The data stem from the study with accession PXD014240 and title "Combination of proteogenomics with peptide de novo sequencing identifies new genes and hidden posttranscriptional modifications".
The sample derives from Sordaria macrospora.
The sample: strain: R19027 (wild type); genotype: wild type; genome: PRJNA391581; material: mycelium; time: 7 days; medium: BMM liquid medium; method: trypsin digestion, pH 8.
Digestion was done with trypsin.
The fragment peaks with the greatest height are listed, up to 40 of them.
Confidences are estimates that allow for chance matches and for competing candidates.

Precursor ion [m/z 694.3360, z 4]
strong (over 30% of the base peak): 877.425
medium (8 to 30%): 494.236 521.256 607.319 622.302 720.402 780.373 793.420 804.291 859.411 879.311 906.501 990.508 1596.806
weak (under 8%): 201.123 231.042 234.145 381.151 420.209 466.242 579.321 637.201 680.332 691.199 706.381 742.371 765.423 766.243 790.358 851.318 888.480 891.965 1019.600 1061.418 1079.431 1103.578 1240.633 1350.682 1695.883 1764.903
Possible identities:
#1 IC(gsh)EDILSVLDQHLIPSATTGESK (confidence 85%)
PTMs: glutathionylation on C2
Elemental formula: C116H192N30O44S2
Monoisotopic mass: 2773.3150 Da
Mass error: -0.0 ppm
Bond coverage: 15 of 22
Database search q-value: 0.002
From protein: 14-3-3 domain-containing protein (SMACR_00625, A0A8S8ZRF9)
Order taken from the database: I1-D4, D10-Q11, S16-A17, G20-E21, S22-K23
Assignments: {"internal LS": 201.123, "y2": 234.145, "internal DQH": 381.151, "y4": 420.209, "internal LDQH": 494.236, "y5": 521.256, "y6": 622.302, "y14++": 742.371, "b4": 766.243, "y8": 780.373, "y9-H2O": 859.411, "y9": 877.425, "b5": 879.311, "y17++": 891.965, "y10": 990.508, "b7-H2O": 1061.418, "b7": 1079.431, "y11": 1103.578, "y12": 1240.633, "y13-H2O": 1350.682, "y15": 1596.806, "y16": 1695.883, "y17-H2O": 1764.903}